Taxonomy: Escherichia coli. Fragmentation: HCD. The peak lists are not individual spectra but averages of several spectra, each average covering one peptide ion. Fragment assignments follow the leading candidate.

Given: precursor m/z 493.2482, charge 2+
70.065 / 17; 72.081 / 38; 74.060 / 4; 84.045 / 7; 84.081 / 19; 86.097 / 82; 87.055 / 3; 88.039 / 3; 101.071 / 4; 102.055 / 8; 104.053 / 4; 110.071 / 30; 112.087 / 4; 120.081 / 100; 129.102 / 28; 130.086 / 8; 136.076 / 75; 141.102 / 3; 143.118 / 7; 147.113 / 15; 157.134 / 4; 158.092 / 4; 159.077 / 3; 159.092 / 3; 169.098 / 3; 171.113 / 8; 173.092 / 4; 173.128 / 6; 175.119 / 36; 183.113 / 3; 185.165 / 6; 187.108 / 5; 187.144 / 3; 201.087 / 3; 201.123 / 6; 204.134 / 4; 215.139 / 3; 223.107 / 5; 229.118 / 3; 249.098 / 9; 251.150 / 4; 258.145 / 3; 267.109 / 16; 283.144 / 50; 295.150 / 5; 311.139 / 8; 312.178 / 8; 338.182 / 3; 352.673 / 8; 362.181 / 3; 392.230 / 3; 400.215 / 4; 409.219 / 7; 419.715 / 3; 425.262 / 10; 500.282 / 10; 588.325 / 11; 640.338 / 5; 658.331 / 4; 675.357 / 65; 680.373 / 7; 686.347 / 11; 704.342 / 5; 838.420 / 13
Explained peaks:
175.12 → y1
312.18 → y2
425.26 → y3
588.33 → y4
675.36 → y5
338.18 → y5++
838.42 → y6
419.72 → y6++
311.14 → b2
158.09 → y1-NH3
295.15 → y2-NH3
658.33 → y5-NH3
283.14 → a2
251.15 → int. LH
86.10 → immonium L/I
110.07 → immonium H
112.09 → immonium R-NH3
120.08 → immonium F
136.08 → immonium Y
Potential peptides:
1. FYSYLHR (prob. 0.99)
Modifications: none
Molecular formula: C48H64N12O11
Explained intensity: 61%
Cleavages seen: 6 of 6
Protein: Uncharacterized protein YbfA (ybfA, P0AAU2)